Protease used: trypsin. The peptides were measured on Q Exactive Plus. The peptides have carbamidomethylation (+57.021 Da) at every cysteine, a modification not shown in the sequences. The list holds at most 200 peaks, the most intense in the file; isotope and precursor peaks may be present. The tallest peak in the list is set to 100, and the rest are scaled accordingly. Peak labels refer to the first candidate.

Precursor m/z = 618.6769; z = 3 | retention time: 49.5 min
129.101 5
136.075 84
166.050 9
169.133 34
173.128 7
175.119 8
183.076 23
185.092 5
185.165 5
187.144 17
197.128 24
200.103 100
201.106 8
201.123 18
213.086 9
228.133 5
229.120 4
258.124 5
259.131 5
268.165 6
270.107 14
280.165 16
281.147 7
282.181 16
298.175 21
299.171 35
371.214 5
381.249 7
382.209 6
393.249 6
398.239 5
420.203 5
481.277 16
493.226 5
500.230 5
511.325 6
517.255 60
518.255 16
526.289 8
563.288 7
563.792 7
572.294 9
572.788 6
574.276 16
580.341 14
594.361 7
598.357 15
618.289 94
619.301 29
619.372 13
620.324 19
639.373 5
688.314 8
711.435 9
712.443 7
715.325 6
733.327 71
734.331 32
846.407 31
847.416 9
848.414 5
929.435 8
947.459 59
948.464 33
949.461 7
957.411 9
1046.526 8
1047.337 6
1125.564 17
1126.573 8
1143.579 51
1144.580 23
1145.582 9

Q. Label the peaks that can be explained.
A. [(169.133, "PV-CO internal"), (173.128, "SI-CO internal"), (175.119, "y1"), (183.076, "b2-NH3"), (197.128, "PV internal"), (200.103, "b2"), (201.106, "b2 M+1"), (201.123, "SI internal"), (228.133, "QV internal"), (229.120, "LD internal"), (259.131, "y4²⁺"), (280.165, "PVT-H2O internal"), (298.175, "PVT internal"), (299.171, "b3"), (398.239, "b4"), (420.203, "y3"), (500.230, "y4-NH3"), (517.255, "y4"), (518.255, "y4 M+1"), (526.289, "PVTLD internal"), (563.288, "y10-H2O²⁺"), (563.792, "y10-H2O²⁺ M+1"), (572.294, "y10²⁺"), (580.341, "b6-H2O"), (598.357, "b6"), (620.324, "y11-NH3²⁺"), (711.435, "b7"), (712.443, "b7 M+1"), (715.325, "y6-H2O"), (733.327, "y6"), (734.331, "y6 M+1"), (846.407, "y7"), (847.416, "y7 M+1"), (848.414, "y7 M+2"), (947.459, "y8"), (948.464, "y8 M+1"), (949.461, "y8 M+2"), (1046.526, "y9"), (1125.564, "y10-H2O"), (1126.573, "y10-H2O M+1"), (1143.579, "y10"), (1144.580, "y10 M+1"), (1145.582, "y10 M+2")]

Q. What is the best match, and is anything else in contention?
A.
1. AQVVSILPVTLDTPMNR (99%)

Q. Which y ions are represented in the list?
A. y1, y3, y4, y6, y7, y8, y9 and y10.

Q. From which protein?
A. Dihydropteridine reductase (NEZAVI_LOCUS9858, A0A9P0HF41), residues 168 to 184.

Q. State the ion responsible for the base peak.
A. The identity of the m/z 200.103 peak is b2: the first 2 residues (AQ), charge 1+.